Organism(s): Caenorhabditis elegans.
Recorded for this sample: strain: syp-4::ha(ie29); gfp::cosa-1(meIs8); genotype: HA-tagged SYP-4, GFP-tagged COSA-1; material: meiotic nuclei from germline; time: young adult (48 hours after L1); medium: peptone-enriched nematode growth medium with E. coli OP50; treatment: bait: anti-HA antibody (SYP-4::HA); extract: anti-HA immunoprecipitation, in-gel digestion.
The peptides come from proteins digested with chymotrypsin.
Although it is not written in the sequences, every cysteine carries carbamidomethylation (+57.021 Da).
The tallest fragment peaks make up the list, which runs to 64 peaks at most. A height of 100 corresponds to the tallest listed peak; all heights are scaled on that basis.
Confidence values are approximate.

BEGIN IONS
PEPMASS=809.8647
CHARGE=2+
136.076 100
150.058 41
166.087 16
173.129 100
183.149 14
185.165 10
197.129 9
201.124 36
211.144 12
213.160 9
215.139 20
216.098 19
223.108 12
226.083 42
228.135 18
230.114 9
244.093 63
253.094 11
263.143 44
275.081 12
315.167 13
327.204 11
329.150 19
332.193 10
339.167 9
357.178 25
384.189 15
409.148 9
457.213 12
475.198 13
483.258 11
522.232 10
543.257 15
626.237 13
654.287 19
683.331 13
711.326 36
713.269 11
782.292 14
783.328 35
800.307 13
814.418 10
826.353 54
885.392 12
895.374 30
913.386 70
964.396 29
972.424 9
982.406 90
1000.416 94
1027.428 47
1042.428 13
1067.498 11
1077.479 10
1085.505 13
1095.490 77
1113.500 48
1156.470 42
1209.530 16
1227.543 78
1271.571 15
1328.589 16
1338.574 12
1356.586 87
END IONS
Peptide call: SLNCVHDSSINELM
Probability: 0.99
PTMs: only the fixed ones | Elemental formula: C65H107N19O25S2 | Theoretical neutral mass: 1617.7127 Da | Precursor error: +1.3 ppm | Explained intensity: 67% | Precursor neutral mass: 1617.715 Da | Peptide ends: one end was not made by the enzyme | Stretches of unproven order: S1-L2, V5-H6
Fragment matches: y1 150.058, y2 263.143, b2 201.124, b3 315.167, b4 475.198, b6 711.326, b7 826.353, b8 913.386, b9 1000.416, b10 1113.500, b11 1227.543, b12 1356.586, b8-H2O 895.374, b9-H2O 982.406, b10-H2O 1095.490, b11-H2O 1209.530, b12-H2O 1338.574, a2 173.129, a6 683.331, a8 885.392, a9 972.424, a10 1085.505, a12 1328.589, int(NE-CO) 216.098, int(NE-H2O) 226.083, int(LN) 228.135, int(NE) 244.093, int(HD) 253.094, int(NC) 275.081, int(INE-H2O) 339.167, int(INE) 357.178